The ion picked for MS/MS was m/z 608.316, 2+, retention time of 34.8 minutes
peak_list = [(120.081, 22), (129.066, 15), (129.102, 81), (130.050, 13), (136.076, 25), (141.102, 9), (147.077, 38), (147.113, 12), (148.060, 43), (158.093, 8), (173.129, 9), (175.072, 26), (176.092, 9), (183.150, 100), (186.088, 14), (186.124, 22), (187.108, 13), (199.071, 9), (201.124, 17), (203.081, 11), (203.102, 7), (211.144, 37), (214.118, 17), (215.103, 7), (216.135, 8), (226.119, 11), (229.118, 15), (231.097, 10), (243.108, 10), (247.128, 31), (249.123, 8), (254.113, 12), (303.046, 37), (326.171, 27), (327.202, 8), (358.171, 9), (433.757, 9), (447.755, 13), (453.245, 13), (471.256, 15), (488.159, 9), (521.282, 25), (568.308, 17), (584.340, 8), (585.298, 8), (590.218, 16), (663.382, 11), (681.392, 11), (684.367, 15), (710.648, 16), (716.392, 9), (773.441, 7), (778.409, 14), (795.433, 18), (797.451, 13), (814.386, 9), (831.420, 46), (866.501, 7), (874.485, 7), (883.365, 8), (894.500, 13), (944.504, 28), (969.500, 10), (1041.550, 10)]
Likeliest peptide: SSPLDNKLNVE, confident, 99%
Elemental formula: C51H86N14O20
Calculated mass: 1214.6143 Da
Explained intensity: 36%
Cleavages seen: 6 of 10
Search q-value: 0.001
Measured neutral mass: 1214.617 Da
Cleavage: one end was not made by the enzyme
Explained peaks: [(831.420, "y7+"), (148.060, "y1+"), (147.077, "a2+"), (247.128, "y2+"), (944.504, "y8+"), (326.171, "int. PLD"), (175.072, "b2+"), (521.282, "y9++"), (568.308, "int. PLDNK"), (471.256, "int. LDNK"), (229.118, "y2-H2O+"), (130.050, "y1-H2O+"), (254.113, "b3-H2O+"), (681.392, "int. PLDNKL"), (1041.550, "y9+"), (969.500, "b9+"), (814.386, "y7-NH3+"), (358.171, "int. DNK"), (716.392, "y6+"), (584.340, "y5-H2O+"), (327.202, "int. LNV")]

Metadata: Derived from Homo sapiens. Recorded for this sample: material: organoid conditioned medium; treatment: forskolin; dose: 10 µM; time: 24 h secretion after 5 days differentiation; extract: 10 kDa filtrate, endogenous peptides. Enzyme: trypsin. The measurements used Q Exactive HF as the mass spectrometer and HCD for fragmentation.